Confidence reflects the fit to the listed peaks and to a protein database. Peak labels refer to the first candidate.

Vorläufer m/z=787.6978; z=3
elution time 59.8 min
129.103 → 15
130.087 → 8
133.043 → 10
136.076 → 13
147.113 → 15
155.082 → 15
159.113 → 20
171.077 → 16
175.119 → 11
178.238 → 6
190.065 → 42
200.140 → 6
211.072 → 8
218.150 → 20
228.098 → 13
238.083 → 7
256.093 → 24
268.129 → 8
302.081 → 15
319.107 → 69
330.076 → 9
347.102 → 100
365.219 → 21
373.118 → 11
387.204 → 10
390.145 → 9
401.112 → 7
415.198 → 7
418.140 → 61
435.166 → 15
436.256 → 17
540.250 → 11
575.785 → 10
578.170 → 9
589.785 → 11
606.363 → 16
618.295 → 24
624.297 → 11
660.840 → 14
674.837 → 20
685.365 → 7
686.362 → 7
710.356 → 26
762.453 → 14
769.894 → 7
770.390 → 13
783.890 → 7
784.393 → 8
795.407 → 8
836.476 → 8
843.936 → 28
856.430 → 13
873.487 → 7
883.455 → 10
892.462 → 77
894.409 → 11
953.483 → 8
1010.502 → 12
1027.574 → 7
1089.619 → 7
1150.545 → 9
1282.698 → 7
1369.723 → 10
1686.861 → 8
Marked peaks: 147.113 = y_1, 218.150 = y_2, 365.219 = y_3, 436.256 = y_4, 606.363 = y_6, 762.453 = y_8, 1027.574 = y_10, 1282.698 = y_13, 1369.723 = y_14, 685.365 = y_14²⁺, 795.407 = y_16²⁺, 1686.861 = y_17, 843.936 = y_17²⁺, 892.462 = y_18²⁺, 347.102 = b_2, 418.140 = b_3, 578.170 = b_4, 129.103 = y_1-H2O, 130.087 = y_1-NH3, 200.140 = y_2-H2O, 873.487 = y_9-NH3, 883.455 = y_18-H2O²⁺, 190.065 = a_1, 319.107 = a_2, 390.145 = a_3, 155.082 = int(PG), 415.198 = int(PPGY), 133.043 = Imm-C(cam), 136.076 = Imm-Y
Putative peptide: [+57.0215]-C[+57.0215]EAC[+57.0215]PPGYSGPTHQGVGLAFAK (80%) or C[+57.0215]E[+57.0215]AC[+57.0215]PPGYSGPTHQGVGLAFAK (10%)
Positional isomers that this scan does not fully resolve.
Observed mass: 2360.072 Da

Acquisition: The sample was sourced from Homo sapiens. The sample: material: nucleus pulposus; treatment: ex vivo explant culture with heavy arginine and lysine in hypoxia (1% oxygen); time: 7 days; medium: arginine- and lysine-free alpha-MEM with 10% dialysed FBS, Arg6 and Lys4. Cleaved with trypsin. Instrument = Orbitrap Fusion Lumos; fragmentation = HCD.